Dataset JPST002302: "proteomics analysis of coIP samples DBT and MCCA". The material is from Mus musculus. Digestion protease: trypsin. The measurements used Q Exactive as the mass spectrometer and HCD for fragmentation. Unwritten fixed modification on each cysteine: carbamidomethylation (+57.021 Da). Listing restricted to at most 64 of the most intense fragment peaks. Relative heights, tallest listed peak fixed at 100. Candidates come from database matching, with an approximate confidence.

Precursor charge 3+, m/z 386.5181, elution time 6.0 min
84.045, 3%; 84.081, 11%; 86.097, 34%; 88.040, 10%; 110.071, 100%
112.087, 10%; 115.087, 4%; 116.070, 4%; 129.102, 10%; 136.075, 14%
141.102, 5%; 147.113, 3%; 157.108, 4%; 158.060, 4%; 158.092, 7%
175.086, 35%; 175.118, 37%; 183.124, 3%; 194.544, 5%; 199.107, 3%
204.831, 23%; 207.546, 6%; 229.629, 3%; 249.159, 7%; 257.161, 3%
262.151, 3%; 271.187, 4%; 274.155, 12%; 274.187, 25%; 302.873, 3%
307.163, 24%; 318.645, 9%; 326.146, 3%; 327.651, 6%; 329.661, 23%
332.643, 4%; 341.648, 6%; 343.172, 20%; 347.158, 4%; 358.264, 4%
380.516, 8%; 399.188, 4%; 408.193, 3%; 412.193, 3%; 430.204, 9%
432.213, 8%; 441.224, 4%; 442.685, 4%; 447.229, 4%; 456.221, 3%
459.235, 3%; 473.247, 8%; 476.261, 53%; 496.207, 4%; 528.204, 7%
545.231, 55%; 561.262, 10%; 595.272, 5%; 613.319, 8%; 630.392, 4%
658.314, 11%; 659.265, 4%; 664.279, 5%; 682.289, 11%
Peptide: RADSDHW(+15.99)VR
Confidence in the match: 90%
Next best: nothing close
Modified residues: oxidation on W7 | Molecular formula: C48H72N18O16 | Theoretical neutral mass: 1156.5374 Da | Precursor mass error: -4.2 ppm | Cleavages seen: 6 of 8 | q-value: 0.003 | Species: Mus musculus | Residues whose order the peaks leave open: R1-D3
Identified fragments: 110.07: immonium H; 545.23: b5; 476.26: y3; 175.12: y1; 274.19: y2; 307.16: y4 2+; 343.17: b3; 682.29: b6; 88.04: immonium D; 112.09: immonium R-NH3; 430.20: b4; 613.32: y4; 380.52: precursor-H2O 3+; 528.20: b5-NH3; 158.09: y1-NH3; 341.65: b6 2+; 664.28: b6-H2O; 157.11: y1-H2O; 399.19: y6-H2O 2+; 332.64: b6-H2O 2+; 442.69: b7 2+; 408.19: y6 2+; 326.15: b3-NH3; 459.24: y3-NH3; 412.19: b4-H2O; 257.16: y2-NH3